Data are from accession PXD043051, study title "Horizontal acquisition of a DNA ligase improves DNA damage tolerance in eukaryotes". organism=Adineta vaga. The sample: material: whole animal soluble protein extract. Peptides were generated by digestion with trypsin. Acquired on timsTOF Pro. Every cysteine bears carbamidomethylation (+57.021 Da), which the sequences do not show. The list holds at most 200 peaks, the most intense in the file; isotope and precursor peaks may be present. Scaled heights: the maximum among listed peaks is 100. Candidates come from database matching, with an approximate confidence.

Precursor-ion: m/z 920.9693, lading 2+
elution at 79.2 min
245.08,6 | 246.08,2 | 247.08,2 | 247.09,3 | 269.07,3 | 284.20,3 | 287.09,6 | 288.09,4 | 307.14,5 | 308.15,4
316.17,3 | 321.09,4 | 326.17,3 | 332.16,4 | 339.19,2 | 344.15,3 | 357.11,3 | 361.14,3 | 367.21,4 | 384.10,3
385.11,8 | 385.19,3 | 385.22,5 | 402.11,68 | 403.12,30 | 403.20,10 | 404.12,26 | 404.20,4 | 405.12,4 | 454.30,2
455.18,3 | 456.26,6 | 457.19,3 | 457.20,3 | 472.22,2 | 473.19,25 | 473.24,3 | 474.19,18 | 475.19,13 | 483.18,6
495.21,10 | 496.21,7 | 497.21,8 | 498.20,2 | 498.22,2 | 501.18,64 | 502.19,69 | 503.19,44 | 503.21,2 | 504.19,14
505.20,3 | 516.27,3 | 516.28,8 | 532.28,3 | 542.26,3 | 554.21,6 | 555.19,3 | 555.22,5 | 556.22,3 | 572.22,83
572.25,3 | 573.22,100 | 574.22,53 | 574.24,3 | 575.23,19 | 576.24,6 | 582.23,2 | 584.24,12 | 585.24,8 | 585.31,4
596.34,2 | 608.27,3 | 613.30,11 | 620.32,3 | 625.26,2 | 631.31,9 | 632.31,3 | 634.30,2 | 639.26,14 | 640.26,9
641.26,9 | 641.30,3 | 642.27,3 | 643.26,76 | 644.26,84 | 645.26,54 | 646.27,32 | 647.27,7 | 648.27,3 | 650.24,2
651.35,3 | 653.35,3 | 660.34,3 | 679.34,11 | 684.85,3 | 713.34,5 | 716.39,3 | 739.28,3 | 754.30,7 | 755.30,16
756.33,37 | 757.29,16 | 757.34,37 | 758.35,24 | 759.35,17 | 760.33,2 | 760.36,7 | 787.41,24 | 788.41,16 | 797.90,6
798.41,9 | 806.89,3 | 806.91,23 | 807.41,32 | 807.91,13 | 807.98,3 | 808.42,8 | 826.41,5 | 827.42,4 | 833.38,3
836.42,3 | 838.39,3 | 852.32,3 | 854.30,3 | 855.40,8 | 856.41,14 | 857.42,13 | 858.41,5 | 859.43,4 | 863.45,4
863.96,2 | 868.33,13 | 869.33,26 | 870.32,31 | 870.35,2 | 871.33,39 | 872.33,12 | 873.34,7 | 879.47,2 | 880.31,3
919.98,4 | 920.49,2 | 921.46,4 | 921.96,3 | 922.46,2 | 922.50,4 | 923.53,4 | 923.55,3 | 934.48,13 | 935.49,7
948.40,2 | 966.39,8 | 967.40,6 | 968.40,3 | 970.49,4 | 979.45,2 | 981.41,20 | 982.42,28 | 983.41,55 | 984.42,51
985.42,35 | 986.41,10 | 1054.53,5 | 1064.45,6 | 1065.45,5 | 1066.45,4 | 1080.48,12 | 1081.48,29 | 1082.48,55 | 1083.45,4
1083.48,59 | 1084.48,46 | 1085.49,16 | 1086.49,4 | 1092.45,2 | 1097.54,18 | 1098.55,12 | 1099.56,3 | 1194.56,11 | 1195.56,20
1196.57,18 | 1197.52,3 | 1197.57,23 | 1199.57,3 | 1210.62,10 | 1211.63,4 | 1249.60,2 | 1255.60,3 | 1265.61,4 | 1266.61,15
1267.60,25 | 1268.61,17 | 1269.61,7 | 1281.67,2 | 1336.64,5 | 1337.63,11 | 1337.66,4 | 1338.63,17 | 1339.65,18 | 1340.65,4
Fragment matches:
- b3, 326.17
- y3-H2O, 367.21
- y3, 385.22
- y4, 456.26
- b4, 473.24
- b5-H2O, 542.26
- b6-H2O, 613.30
- b6, 631.31
- y12++, 684.85
- y7, 787.41
- y7 isotope, 788.41
- y14-H2O++, 797.90
- y14-NH3++, 798.41
- y14++, 806.91
- y14++ isotope, 807.41
- y14++ 2nd isotope, 807.91
- y14++ 3rd isotope, 808.42
- y15++, 863.45
- y15++ isotope, 863.96
- y8, 934.48
- b9, 1054.53
- y9, 1097.54
- y9 isotope, 1098.55
- y10, 1210.62
- y10 isotope, 1211.63
- y11, 1281.67
Plausible peptides:
#1 DIPFSAIYFPAYAHTK 90%
Modified residues: none
Molecular formula: C90H125N19O23
Precursor mass error: +2.4 ppm
Explained intensity: 10%
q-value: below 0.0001
Order taken from the database: P10-Y12, H14-K16